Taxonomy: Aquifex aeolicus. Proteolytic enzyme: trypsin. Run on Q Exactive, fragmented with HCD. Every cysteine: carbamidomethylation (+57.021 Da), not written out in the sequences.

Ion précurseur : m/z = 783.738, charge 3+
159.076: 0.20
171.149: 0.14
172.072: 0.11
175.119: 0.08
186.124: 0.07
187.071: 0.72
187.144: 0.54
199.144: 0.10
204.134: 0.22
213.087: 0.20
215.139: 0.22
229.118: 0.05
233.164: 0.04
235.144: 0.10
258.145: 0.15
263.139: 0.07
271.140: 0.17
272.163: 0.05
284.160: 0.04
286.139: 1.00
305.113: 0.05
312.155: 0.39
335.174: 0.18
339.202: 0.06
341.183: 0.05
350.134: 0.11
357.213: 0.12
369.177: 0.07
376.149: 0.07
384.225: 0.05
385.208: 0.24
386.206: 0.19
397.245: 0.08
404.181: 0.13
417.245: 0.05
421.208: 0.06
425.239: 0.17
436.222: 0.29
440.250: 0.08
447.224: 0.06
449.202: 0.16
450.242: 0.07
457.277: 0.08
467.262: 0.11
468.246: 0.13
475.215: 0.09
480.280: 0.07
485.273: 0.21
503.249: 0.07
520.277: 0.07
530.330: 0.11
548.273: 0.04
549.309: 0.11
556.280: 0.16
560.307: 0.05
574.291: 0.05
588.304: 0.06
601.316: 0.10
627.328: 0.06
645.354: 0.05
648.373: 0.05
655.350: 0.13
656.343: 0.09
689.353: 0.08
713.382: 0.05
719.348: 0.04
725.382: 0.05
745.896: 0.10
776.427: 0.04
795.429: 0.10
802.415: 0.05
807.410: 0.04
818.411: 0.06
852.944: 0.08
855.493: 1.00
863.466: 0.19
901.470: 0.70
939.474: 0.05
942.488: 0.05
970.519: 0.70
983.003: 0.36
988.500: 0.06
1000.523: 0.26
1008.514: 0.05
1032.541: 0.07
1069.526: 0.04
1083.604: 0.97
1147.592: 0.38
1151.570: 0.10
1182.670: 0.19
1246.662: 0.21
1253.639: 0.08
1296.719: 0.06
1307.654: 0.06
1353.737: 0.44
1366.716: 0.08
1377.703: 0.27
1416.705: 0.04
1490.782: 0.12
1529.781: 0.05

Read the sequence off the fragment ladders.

The 3+ precursor at m/z 783.738 corresponds to a neutral mass of 2348.192 Da.

The y ions, taken from the C-terminus, build up from water plus a proton (19.018):
y2 204.134: +185.116 = a gap, perhaps G + K
y3 335.174: +131.040 = M
y4 436.222: +101.048 = T
y5 549.309: +113.087 = L/I
y6 648.373: +99.064 = V
y7 776.427: +128.054 = Q
y8 863.466: +87.039 = S
y9 1000.523: +137.057 = H
y10 1147.592: +147.069 = F
y11 1246.662: +99.070 = V
y12 1377.703: +131.041 = M
y13 1490.782: +113.079 = L/I
From the last y ion to the whole peptide (MH+): 858.42 = unidentified residues

With a proton (1.007) as the starting point, the b ladder from the N-terminus reads:
b 187.071: +186.064 = a gap, perhaps W, or A + D, or E + G
b 286.139: +99.068 = V
b 385.208: +99.069 = V
b 548.273: +163.065 = Y

b 548.273 plus y 1490.782 differs from the neutral mass plus two protons by 311.15 = unidentified residues

Together the steps give [186.064 Da]VVY[311.15 Da]LMVFHSQVLTM[185.116 Da], with each open stretch written as its mass. Read L as L or I.

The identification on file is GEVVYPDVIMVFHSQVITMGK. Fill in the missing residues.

The gap of 186.064 is GE, calculated 186.064.
The gap of 311.15 is PDV, calculated 311.148.
The gap of 185.116 is GK, calculated 185.116.
The whole peptide comes to 2348.191 Da, against 2348.192 measured.

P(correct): 99%
Peak labels:
y2	204.134
y3	335.174
y4	436.222
y5	549.309
y6	648.373
y7	776.427
y8	863.466
y9	1000.523
y10	1147.592
y11	1246.662
y12	1377.703
y12++	689.353
y13	1490.782
y13++	745.896
y14++	795.429
y15++	852.944
y16++	901.470
y17++	983.003
y18++	1032.541
b2	187.071
b3	286.139
b4	385.208
b5	548.273
y2-H2O	186.124
a2	159.076
a3	258.145
a4	357.213
a5	520.277
internal PDV	312.155
internal YPD	376.149
internal PDVI	425.239
internal VYPD	475.215
internal PDVIM	556.280
internal PDVIMV	655.350
Likely co-fragmented peptide: TIGNVIDPLDIIER [z=2] - y1 175.119, b2 215.139, b3 272.163, b4 386.206, y3 417.245, b5 485.273, y4 530.330, y5 645.354, b7 713.382, y7 855.493, y8 970.519, y9 1083.604, y10 1182.670, y11 1296.719, y12 1353.737